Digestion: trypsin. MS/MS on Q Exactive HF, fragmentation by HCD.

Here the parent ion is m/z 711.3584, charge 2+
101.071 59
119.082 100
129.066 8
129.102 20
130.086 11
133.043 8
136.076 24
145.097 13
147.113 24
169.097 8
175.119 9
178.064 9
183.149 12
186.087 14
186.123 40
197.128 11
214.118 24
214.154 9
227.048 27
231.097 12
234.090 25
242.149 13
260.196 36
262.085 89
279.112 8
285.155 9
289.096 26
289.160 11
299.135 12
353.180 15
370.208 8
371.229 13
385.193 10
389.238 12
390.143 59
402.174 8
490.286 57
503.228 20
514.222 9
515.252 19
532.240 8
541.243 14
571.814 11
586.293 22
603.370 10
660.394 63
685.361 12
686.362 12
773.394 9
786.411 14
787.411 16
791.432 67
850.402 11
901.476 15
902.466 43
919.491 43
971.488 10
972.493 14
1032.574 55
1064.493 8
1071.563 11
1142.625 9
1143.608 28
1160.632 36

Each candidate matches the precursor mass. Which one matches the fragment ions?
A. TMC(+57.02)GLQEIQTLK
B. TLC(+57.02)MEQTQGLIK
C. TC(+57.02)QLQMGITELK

C, namely TC(+57.02)QLQMGITELK. Match counts for b and y ions: 2 for A, 2 for B and 13 for C.

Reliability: 99%
What each peak is: [(101.07, "imm Q"), (129.10, "y1-H2O"), (130.09, "y1-NH3"), (133.04, "imm C(cam)"), (147.11, "y1"), (214.15, "int(QL-CO)"), (231.10, "int(TE)"), (234.09, "a2"), (242.15, "int(QL)"), (260.20, "y2"), (262.09, "b2"), (289.10, "int(C(+57.02)Q)"), (370.21, "int(QLQ)"), (371.23, "y3-H2O"), (389.24, "y3"), (390.14, "b3"), (490.29, "y4"), (503.23, "b4"), (571.81, "y10-H2O++"), (603.37, "y5"), (660.39, "y6"), (791.43, "y7"), (901.48, "y8-H2O"), (902.47, "y8-NH3"), (919.49, "y8"), (1032.57, "y9"), (1142.63, "y10-H2O"), (1143.61, "y10-NH3"), (1160.63, "y10")]
Looks chimeric with: NVAGYASANPIVNATVAPENR/3 at m/z 710.03, with y1 175.12, b2 214.12, b3 285.16, y2 289.16, y5 586.29, y6 685.36, y7 786.41, y9 971.49